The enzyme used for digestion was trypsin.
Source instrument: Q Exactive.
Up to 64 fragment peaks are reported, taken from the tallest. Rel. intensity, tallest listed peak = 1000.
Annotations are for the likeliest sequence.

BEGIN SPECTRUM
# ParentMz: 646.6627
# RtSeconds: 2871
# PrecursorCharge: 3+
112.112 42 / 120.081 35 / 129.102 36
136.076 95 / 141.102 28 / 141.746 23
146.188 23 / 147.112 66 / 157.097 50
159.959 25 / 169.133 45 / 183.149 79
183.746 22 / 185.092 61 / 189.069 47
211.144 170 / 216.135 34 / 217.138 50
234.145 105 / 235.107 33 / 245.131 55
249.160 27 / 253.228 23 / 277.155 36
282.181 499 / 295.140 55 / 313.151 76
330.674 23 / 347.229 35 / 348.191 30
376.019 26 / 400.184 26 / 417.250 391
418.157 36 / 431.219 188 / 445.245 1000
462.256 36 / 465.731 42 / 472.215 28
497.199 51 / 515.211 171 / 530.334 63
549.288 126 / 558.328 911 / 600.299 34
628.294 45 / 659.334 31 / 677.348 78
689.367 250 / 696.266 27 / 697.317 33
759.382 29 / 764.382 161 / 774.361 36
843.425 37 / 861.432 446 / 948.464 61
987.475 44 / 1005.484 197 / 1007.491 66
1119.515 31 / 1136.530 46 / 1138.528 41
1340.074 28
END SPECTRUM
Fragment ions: 147.112 = y1 +K, 234.145 = y2 +S, 347.229 = y3 +I, 462.256 = y4 +D, 549.288 = y5 +S, 677.348 = y6 +Q, 764.382 = y7 +S, 861.432 = y8 +P, 431.219 = y8++, 948.464 = y9 +S, 1005.484 = y10 +G, 1136.530 = y11 +M, 600.299 = y17+++, 211.144 = b2 +(+26)-LA, 282.181 = b3 +A, 445.245 = b4 +Y, 558.328 = b5 +L, 689.367 = b6 +M, 129.102 = y1-H2O, 216.135 = y2-H2O, 659.334 = y6-H2O, 843.425 = y8-H2O, 465.731 = y9-H2O++, 987.475 = y10-H2O, 112.112 = a1, 183.149 = a2, 417.250 = a4, 530.334 = a5, 157.097 = internal SP-CO, 185.092 = internal SP, 189.069 = internal MG, 217.138 = internal LM-CO, 235.107 = internal AY, 245.131 = internal LM, 249.160 = internal YL-CO, 277.155 = internal YL, 295.140 = internal PSQ-H2O, 313.151 = internal PSQ, 348.191 = internal AYL, 400.184 = internal SPSQ, 418.157 = internal SQSD, 515.211 = internal PSQSD, 628.294 = internal PSQSDI, 136.076 = immonium Y
Suggested sequence: (+26)-LAAYLMLMGSPSQSDISK (90%)
Error: +1.3 ppm | Bond coverage: 17 of 17 | Measured neutral mass: 1936.966 Da